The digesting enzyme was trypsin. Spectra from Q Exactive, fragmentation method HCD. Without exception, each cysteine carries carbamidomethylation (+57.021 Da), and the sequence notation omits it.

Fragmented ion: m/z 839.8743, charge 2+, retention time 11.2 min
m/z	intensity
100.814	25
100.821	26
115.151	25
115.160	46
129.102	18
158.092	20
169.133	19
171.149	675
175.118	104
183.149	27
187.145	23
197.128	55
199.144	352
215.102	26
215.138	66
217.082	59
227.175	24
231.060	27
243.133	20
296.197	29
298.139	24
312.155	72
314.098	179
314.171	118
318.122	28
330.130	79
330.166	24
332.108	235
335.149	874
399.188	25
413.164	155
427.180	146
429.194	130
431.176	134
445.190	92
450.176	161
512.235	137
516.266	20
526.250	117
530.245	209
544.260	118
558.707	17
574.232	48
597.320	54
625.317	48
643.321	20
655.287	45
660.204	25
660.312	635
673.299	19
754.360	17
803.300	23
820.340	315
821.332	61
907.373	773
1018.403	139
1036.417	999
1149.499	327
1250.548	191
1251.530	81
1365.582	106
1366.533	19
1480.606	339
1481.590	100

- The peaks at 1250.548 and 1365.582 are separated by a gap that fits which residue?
  For a gap of 115.034, the match is aspartate (D), with residue mass 115.027.

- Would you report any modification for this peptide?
  Yes. To report: deamidation on Q7.

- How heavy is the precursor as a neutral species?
  The value is 1677.734 Da, the product of (m/z − 1.00728) and 2.

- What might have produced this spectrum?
    VVDDTIQ(+0.98)SCPIDCR, near certain

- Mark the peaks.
  175.118 [y1 +R] | 335.149 [y2 +C] | 450.176 [y3 +D] | 660.312 [y5 +PI] | 820.340 [y6 +C] | 907.373 [y7 +S] | 1036.417 [y8 +Q(+0.98)] | 1149.499 [y9 +I] | 1250.548 [y10 +T] | 1365.582 [y11 +D] | 1480.606 [y12 +D] | 199.144 [b2 +VV] | 314.171 [b3 +D] | 429.194 [b4 +D] | 530.245 [b5 +T] | 158.092 [y1-NH3] | 318.122 [y2-NH3] | 445.190 [y7-H2O^2] | 1018.403 [y8-H2O] | 512.235 [b5-H2O] | 625.317 [b6-H2O] | 754.360 [b7-H2O] | 171.149 [a2] | 187.145 [internal-TI-CO] | 197.128 [internal-TI-H2O] | 215.102 [internal-VD] | 215.138 [internal-TI] | 217.082 [internal-DT] | 231.060 [internal-DD] | 243.133 [internal-IQ(+0.98)] | 312.155 [internal-DTI-H2O] | 314.098 [internal-DDT-H2O] | 330.130 [internal-VDD] | 330.166 [internal-DTI] | 332.108 [internal-DDT] | 431.176 [internal-VDDT]

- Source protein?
  Actin-related protein 3 (arpC, P42528, Dictyostelium discoideum), residues 299 to 312.

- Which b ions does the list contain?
  b2, b3, b4 and b5.

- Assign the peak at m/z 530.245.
  Assignment for m/z 530.245: b5, i.e. the first 5 residues (VVDDT), charge 1+.

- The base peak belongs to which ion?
  The annotation at m/z 1036.417 is y8, which stands for the last 8 residues (QSCPIDCR), charge 1+.